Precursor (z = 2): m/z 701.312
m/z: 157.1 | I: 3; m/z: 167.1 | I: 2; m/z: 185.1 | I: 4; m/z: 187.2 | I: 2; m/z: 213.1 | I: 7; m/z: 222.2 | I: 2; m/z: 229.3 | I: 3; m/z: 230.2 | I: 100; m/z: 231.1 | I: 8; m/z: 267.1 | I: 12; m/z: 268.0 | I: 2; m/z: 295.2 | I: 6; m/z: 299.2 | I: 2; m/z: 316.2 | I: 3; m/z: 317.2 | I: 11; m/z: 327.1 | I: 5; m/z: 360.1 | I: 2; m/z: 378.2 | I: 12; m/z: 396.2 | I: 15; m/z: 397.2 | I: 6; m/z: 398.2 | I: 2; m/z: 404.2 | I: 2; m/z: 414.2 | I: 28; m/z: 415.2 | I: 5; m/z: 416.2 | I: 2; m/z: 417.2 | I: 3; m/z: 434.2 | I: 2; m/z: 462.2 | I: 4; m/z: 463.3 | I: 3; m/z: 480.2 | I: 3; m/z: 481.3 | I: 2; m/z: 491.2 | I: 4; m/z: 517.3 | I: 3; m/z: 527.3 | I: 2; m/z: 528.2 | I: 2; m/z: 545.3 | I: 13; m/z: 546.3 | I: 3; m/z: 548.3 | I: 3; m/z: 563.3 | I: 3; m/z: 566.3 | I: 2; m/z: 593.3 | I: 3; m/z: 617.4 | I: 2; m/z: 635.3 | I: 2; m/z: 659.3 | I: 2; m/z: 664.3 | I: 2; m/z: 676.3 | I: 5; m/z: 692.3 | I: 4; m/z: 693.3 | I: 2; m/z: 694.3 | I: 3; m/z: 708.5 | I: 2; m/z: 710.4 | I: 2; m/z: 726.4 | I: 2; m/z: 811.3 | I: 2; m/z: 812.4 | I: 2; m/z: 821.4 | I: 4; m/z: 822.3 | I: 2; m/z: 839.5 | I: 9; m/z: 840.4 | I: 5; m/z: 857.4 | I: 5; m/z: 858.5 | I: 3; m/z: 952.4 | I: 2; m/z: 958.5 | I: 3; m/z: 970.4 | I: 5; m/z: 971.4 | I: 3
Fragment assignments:
ion	m/z
y2	230.2
y3	317.2
y4	414.2
y5	545.3
b2	295.2
b3	396.2
b5	566.3
b7	710.4
b8	857.4
y2-NH3	213.1
y3-H2O	299.2
y5-H2O	527.3
b3-H2O	378.2
b4-H2O	491.2
b5-H2O	548.3
b6-H2O	635.3
b8-H2O	839.5
b9-H2O	970.4
a2	267.1
y4 13C	415.2
y5 13C	546.3
b8-H2O 13C	840.4
b8 13C	858.5
b9-H2O 13C	971.4
Putative peptide: MYTLGSGFMPSPN (very high)
Calculated mass: 1400.6105 Da

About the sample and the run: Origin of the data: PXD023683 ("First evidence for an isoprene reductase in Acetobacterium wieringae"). The sample: organism: enrichment culture (Acetobacterium wieringae and Comamonas sp.); material: cells; medium: H2/bicarbonate minimal medium; treatment: isoprene; time: 10 days. Protease for the digest: trypsin. How were the spectra acquired? On Orbitrap Fusion Lumos, using HCD. Fragment tolerance: 0.5 m/z.